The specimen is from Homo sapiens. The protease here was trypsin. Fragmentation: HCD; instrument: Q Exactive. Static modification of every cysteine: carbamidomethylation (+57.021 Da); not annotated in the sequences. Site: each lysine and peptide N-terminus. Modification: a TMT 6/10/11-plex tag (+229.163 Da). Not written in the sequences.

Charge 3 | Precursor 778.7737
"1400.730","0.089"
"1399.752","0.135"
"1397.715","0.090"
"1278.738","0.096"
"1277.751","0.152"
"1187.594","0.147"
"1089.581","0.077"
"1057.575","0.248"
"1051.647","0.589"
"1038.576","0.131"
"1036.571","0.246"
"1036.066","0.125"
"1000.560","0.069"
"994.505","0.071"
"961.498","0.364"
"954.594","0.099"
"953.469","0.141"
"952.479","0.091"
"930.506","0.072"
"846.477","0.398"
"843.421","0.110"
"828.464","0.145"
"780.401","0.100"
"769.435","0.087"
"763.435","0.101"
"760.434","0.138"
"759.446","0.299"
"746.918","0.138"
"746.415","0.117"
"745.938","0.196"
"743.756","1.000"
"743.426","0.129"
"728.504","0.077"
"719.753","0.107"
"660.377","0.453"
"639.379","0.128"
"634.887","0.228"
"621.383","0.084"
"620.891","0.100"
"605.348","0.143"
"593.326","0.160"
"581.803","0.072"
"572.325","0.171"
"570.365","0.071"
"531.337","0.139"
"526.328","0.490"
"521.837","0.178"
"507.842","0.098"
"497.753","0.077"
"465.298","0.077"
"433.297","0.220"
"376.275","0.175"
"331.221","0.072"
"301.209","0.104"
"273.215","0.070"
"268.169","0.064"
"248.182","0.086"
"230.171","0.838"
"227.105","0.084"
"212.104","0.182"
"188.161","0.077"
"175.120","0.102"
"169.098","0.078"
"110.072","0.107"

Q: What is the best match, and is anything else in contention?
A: TSLEVSPNPEPPEKPVR, probability 99%

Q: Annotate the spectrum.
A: [(230.171, "tag ion"), (1051.647, "y7"), (526.328, "y7^2+"), (660.377, "b4"), (846.477, "b6"), (759.446, "b5"), (1057.575, "b8"), (1277.751, "y9"), (828.464, "b6-H2O"), (531.337, "b3"), (639.379, "y9^2+"), (175.120, "y1"), (954.594, "y6"), (728.504, "y4"), (331.221, "b1")]

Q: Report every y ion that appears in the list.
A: y1, y4, y6, y7 and y9.